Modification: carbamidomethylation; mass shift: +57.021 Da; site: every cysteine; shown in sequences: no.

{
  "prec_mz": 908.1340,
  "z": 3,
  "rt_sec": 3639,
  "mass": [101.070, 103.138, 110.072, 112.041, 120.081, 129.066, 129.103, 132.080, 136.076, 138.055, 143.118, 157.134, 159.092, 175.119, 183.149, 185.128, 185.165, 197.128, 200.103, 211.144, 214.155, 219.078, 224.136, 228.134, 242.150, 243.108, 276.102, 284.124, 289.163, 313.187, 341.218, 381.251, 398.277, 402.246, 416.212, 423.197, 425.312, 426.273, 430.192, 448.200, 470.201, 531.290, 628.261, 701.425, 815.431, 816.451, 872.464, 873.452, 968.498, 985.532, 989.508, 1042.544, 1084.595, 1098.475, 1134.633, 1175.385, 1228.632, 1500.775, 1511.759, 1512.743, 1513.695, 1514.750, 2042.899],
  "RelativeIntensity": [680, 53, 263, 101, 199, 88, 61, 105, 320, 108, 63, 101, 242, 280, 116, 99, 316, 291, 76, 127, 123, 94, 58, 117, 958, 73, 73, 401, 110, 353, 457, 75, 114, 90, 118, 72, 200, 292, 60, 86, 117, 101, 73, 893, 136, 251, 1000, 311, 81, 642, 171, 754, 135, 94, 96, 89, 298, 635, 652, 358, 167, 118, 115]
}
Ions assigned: 101.070 -> a2 | 110.072 -> immonium H | 129.066 -> b2 | 175.119 -> y1 | 214.155 -> a3 | 224.136 -> b3-H2O | 228.134 -> int. IGG | 242.150 -> b3 | 289.163 -> y3 | 398.277 -> a5 | 402.246 -> y4 | 423.197 -> int. GDLH | 426.273 -> b5 | 531.290 -> y5 | 815.431 -> y8 | 872.464 -> y9 | 985.532 -> y10 | 1084.595 -> y11
Top candidate: GALLALGDLHATM[Oxidation]GDGEVIGNGIEIGGR (confidence 0.90)
Modifications: oxidation on M13
Chemical formula: C115H192N34O40S
Error: +1.7 ppm
Share of listed intensity explained: 35%
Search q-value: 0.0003
Protein match: Acetamidase/formamidase (TPE_1008, S6A8A8)
Protein positions: 170-197
Residues whose order the peaks leave open: G1-A2, L4-A5, L6-E17, N21-I23

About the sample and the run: Experimental condition: organism: Treponema pedis; material: cell pellet. Protease used: trypsin. The measurements were made on Q Exactive.